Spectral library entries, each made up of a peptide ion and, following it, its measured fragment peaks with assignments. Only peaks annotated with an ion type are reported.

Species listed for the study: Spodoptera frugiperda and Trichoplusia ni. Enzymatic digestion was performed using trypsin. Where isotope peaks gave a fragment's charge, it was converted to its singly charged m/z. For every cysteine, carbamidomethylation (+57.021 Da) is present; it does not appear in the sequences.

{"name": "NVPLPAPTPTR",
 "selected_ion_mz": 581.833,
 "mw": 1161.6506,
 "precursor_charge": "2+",
 "mz": [739.410, 949.548, 571.321, 186.124, 183.150, 211.144, 169.097, 214.119, 852.495, 141.103, 642.358, 311.172, 373.220, 722.385, 379.235, 932.522, 554.295],
 "y": [999, 713, 293, 264, 160, 103, 81, 69, 65, 47, 46, 36, 17, 16, 14, 13, 10],
 "assignment": ["y7", "y9", "y5", "a2", "int(PL-CO)", "int(PL)", "int(PA)", "b2", "y8", "int(PA-CO)", "y6", "b3", "y3", "y7-NH3", "int(PLPA)", "y9-NH3", "y5-NH3"]}
Certainty: 0.99

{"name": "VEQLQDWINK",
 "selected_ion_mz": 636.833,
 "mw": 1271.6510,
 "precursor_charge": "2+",
 "mz": [201.123, 229.118, 261.156, 357.176, 916.492, 1044.555, 803.401, 675.351, 147.113, 129.102, 786.384, 513.776, 560.318, 130.087, 159.092, 211.108],
 "y": [999, 699, 689, 657, 615, 548, 536, 519, 486, 418, 395, 204, 167, 127, 125, 118],
 "assignment": ["a2", "b2", "y2", "b3", "y7", "y8", "y6", "y5", "y1", "y1-H2O", "y6-NH3", "y8-H2O(2+)", "y4", "y1-NH3", "immonium W", "b2-H2O"]}
Certainty: 0.99

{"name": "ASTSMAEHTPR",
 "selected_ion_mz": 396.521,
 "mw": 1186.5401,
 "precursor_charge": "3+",
 "mz": [710.358, 510.278, 272.170, 639.324, 175.119, 841.401, 355.683, 928.440, 159.077, 131.082],
 "y": [999, 494, 283, 278, 254, 199, 190, 175, 144, 130],
 "assignment": ["y6", "y4", "y2", "y5", "y1", "y7", "y6(2+)", "y8", "b2", "a2"]}
Certainty: 0.99

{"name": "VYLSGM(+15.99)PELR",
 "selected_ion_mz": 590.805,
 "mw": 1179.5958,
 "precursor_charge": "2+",
 "mz": [805.389, 918.472, 235.144, 854.473, 263.139, 741.391, 136.076, 514.299, 718.355, 654.358, 288.203, 1017.532, 249.160, 175.119, 277.154, 459.742, 201.123, 497.277, 900.455, 661.330, 597.338, 292.098, 405.181, 376.226, 258.145, 403.195, 173.128, 240.135],
 "y": [999, 959, 887, 841, 721, 642, 567, 339, 319, 161, 117, 95, 94, 60, 32, 32, 31, 31, 28, 28, 27, 20, 20, 17, 16, 16, 16, 16],
 "assignment": ["y7", "y8", "a2", "y8-CH4SO", "b2", "y7-CH4SO", "immonium Y", "y4", "y6", "y6-CH4SO", "y2", "y9-CH4SO", "int(YL-CO)", "y1", "int(YL)", "y8(2+)", "int(LS)", "y4-NH3", "y8-H2O", "y5", "y5-CH4SO", "int(SGM(+15.99))", "int(LSGM(+15.99))", "b3", "int(LSG)", "y7(2+)", "int(LS-CO)", "int(LSG-H2O)"]}
Certainty: 0.99

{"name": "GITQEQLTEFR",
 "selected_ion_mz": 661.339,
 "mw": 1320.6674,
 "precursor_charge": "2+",
 "mz": [922.464, 793.422, 1151.570, 1050.524, 552.278, 665.364, 143.118, 230.114, 322.188, 1033.496, 451.230, 171.113, 1032.514, 776.395, 175.119, 904.457, 359.157, 254.151, 272.160, 258.110, 775.407, 383.192, 212.103, 382.210, 576.290, 242.150, 1134.551, 341.147, 529.261],
 "y": [999, 545, 443, 379, 373, 351, 311, 263, 228, 170, 163, 154, 115, 105, 98, 77, 61, 61, 53, 46, 46, 41, 37, 37, 33, 30, 25, 25, 24],
 "assignment": ["y7", "y6", "y9", "y8", "y4", "y5", "a2", "int(TQ)", "y2", "y8-NH3", "y3", "b2", "y8-H2O", "y6-NH3", "y1", "y7-H2O", "int(TQE)", "b3-H2O", "b3", "int(QE)", "y6-H2O", "b4-NH3", "int(TQ-H2O)", "b4-H2O", "y9(2+)", "int(QL)", "y9-NH3", "int(TQE-H2O)", "b5"]}
Certainty: 0.99

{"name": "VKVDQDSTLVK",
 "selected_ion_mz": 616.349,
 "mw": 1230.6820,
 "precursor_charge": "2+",
 "mz": [1004.527, 129.103, 905.458, 1132.623, 1231.689, 228.171, 986.514, 147.113, 790.433, 327.239, 246.181, 547.345, 662.377, 1085.584, 130.086, 855.418, 887.445, 968.506, 773.406, 442.266, 558.302, 888.432, 460.310, 309.228, 211.145, 685.354, 359.267, 359.117, 458.188, 343.201],
 "y": [999, 765, 472, 420, 405, 205, 165, 124, 117, 94, 75, 68, 56, 53, 49, 49, 47, 44, 29, 29, 29, 28, 28, 18, 17, 15, 14, 14, 13, 10],
 "assignment": ["y9", "y1-H2O", "y8", "y10", "precursor", "b2", "b9", "y1", "y7", "b3", "y2", "y5", "y6", "b10", "y1-NH3", "b8-H2O", "y8-H2O", "b9-H2O", "y7-NH3", "b4", "y10-NH3(2+)", "y8-NH3", "y4", "b3-H2O", "b2-NH3", "b6", "y3", "int(DQD)", "int(VDQD)", "int(KVD)"]}
Certainty: 0.99